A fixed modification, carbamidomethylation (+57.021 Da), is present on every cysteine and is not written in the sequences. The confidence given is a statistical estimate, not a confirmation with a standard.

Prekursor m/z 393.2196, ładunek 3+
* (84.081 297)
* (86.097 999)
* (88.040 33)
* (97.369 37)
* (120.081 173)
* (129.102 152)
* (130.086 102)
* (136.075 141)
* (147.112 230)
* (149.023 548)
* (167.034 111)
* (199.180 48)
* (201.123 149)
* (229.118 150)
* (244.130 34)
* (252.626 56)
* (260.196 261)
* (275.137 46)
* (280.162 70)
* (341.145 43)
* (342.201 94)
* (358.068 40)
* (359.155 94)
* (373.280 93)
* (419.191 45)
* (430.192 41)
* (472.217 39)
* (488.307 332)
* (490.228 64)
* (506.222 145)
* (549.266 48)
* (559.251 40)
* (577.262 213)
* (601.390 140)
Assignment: DKDFAIDIIK [very high]
Modified residues: none; Elemental formula: C54H88N12O17; Calculated mass: 1176.6390 Da; Intensity explained: 75%; Backbone bonds with an ion: 8 of 9; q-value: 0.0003; Precursor neutral mass: 1176.637 Da; Order taken from the database: D1-K2
Annotated peaks:
147.112: y1
260.196: y2
373.280: y3
488.307: y4
601.390: y5
244.130: b2
359.155: b3
506.222: b4
577.262: b5
129.102: y1-H2O
130.086: y1-NH3
341.145: b3-H2O
559.251: b5-H2O
88.040: a1
549.266: a5
201.123: internal-ID-CO
229.118: internal-ID
342.201: internal-IDI
84.081: imm. K-NH3
86.097: imm. L/I
120.081: imm. F

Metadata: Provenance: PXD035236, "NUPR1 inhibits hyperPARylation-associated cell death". Origin (species): Homo sapiens. Anti-Flag or GFP-Trap immunoprecipitation, Flag peptide elution, short SDS-PAGE stacking, in-gel trypsin digestion; nanoLC C18 50 cm, Q Exactive Plus, data-dependent acquisition, triplicate injections. Cleavage enzyme: trypsin. Acquired on Q Exactive Plus with HCD.